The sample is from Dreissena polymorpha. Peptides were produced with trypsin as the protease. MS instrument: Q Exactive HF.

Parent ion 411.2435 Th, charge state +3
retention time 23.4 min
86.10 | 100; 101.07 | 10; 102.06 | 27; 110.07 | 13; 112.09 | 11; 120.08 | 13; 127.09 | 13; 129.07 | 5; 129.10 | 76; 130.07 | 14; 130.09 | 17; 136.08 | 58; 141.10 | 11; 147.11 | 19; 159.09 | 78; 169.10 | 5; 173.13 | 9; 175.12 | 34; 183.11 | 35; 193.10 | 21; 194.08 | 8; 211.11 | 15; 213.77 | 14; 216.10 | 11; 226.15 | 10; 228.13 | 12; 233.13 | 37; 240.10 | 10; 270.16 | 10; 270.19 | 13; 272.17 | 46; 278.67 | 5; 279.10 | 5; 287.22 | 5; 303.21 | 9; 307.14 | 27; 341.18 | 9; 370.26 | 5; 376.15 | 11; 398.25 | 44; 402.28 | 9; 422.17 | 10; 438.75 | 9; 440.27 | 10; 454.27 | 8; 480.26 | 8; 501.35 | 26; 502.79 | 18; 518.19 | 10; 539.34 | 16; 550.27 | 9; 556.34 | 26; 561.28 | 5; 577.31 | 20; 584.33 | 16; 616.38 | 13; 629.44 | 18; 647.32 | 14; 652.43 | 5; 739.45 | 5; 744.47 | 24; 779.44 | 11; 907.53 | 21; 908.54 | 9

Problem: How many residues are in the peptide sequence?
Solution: It contains 10 residues.

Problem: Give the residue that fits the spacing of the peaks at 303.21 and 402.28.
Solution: Spacing 99.07 -> valine (V), residue mass 99.07.

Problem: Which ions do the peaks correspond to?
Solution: y1+ at 147.11; y2+ at 303.21; y3+ at 402.28; y4+ at 501.35; y5+ at 629.44; y6+ at 744.47; y7+ at 907.53; y7++ at 454.27; y8++ at 502.79; b2+ at 228.13; y1-H2O+ at 129.10; y1-NH3+ at 130.09; b2-NH3+ at 211.11; int PYD at 376.15; Imm-L/I at 86.10; Imm-R-NH3 at 112.09; Imm-Y at 136.08

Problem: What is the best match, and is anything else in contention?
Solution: LNPYDKVVRK (confidence 0.99)